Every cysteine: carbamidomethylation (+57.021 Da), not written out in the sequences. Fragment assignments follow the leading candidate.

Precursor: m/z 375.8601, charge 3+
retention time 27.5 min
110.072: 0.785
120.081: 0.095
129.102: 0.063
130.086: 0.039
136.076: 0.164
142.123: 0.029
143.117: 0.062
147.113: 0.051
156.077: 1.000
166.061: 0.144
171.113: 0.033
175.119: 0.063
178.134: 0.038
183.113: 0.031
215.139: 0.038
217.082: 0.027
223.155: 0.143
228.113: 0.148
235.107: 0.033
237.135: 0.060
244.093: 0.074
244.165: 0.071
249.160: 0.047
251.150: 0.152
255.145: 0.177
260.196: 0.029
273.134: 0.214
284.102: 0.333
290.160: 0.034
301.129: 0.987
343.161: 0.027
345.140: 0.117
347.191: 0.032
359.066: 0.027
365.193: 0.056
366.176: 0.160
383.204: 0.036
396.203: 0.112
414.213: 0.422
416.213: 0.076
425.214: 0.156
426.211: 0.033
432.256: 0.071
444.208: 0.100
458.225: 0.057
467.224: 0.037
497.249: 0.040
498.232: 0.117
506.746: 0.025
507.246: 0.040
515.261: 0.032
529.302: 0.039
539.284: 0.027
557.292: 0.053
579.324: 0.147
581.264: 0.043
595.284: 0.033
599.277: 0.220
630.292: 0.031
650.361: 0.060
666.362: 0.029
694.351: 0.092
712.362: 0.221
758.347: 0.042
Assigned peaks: y1 at 156.08, y2 at 255.15, y3 at 383.20, y4 at 498.23, y5 at 599.28, y6 at 712.36, y7^2+ at 425.21, y8^2+ at 506.75, b3 at 414.21, y2-H2O at 237.14, y3-H2O at 365.19, y3-NH3 at 366.18, y5-H2O at 581.26, y6-H2O at 694.35, y7-H2O^2+ at 416.21, b3-H2O at 396.20, a2 at 249.16, IT internal at 215.14, TD internal at 217.08, HI-CO internal at 223.16, DQ internal at 244.09, HI internal at 251.15, YH-CO internal at 273.13, YH internal at 301.13, DQV internal at 343.16, TDQ internal at 345.14, TDQV internal at 444.21, ITDQ internal at 458.23, HITD internal at 467.22, YHIT internal at 515.26, H immonium at 110.07, Y immonium at 136.08
Candidate: LYHITDQVH
Posterior probability: 99%
Theoretical neutral mass: 1124.5615 Da | Precursor mass error: -2.6 ppm | Cleavages seen: 8 of 8 | Species: Homo sapiens | Order not shown by the fragments: none

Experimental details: In terms of species, the sample is from Homo sapiens. Acquired with HCD fragmentation.